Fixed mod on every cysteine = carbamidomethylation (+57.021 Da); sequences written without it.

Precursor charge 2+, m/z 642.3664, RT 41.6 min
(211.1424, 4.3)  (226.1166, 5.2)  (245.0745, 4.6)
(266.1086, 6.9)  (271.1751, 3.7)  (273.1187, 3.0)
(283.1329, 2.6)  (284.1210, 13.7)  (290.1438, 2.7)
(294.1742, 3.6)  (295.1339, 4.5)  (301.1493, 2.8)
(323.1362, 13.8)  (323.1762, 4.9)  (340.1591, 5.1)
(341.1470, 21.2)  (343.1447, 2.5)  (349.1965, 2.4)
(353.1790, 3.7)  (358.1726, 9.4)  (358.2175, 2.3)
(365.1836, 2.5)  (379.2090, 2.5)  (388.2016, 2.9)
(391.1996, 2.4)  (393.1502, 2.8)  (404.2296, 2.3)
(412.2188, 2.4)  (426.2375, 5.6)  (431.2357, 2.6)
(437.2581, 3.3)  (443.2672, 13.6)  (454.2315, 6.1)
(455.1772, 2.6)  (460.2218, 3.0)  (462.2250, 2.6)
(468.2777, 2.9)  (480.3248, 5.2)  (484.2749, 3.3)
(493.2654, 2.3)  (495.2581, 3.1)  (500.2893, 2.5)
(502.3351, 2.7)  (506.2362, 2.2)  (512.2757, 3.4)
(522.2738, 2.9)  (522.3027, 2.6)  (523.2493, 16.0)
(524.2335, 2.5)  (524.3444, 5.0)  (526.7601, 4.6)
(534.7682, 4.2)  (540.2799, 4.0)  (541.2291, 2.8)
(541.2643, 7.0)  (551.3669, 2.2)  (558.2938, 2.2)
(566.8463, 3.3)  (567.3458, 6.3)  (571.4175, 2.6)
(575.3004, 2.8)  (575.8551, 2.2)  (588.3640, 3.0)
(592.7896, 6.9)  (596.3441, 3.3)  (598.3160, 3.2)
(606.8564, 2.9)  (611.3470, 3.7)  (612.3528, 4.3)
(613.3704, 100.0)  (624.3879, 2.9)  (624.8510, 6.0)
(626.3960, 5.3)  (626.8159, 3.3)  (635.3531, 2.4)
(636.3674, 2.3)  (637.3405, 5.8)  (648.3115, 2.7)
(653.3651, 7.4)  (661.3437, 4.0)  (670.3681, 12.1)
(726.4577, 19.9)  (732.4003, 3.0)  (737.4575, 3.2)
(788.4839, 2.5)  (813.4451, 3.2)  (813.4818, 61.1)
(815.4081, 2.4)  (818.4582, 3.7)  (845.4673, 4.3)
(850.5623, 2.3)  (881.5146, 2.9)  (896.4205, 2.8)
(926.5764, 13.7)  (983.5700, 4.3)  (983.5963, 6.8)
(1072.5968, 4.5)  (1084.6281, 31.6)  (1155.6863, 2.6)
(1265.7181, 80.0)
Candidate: QATGLSLPLLRD
Match confidence: secure, 99%
Alternatives: nothing close
Calculated monoisotopic mass: 1282.7245 Da
Precursor mass error: -4.9 ppm
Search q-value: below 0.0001
Order not fixed by the main ion series: P8-L9
Interpreted peaks:
y5 613.3704
y7 813.4818
y10 1084.6281
b4-NH3 341.1470
y6 726.4577
b3-NH3 284.1210
y8 926.5764
b4 358.1726
b7-H2O 653.3651
b6-NH3 541.2643
y9 983.5963
b11-NH3++ 567.3458
b5-NH3 454.2315
b4-H2O 340.1591
b6-H2O 540.2799
b11-H2O++ 566.8463
y5-NH3 596.3441
y2-NH3 273.1187
b9 881.5146
b3 301.1493
y2 290.1438
y11 1155.6863
b6 558.2938
b11++ 575.8551

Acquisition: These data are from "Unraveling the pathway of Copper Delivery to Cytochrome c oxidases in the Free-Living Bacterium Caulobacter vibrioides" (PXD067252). Sample species: Caulobacter vibrioides NA1000. The study examines how Caulobacter vibrioides delivers copper to its aa3-type and cbb3-type cytochrome c oxidases, including the roles of the FixI ATPase, the PccA chaperone, CtaG and the outer membrane receptor TccA. Label-free proteomics compared whole-cell proteomes of wild type and Cu-trafficking or oxidase mutants, and of cells grown aerobically or microaerobically in PYE medium. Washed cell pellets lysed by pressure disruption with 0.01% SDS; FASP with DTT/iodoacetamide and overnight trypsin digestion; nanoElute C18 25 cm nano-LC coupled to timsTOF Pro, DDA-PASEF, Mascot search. Experimental condition: strain: NA1000; material: whole cells. The proteins were cleaved with trypsin. Instrument of acquisition: timsTOF Pro.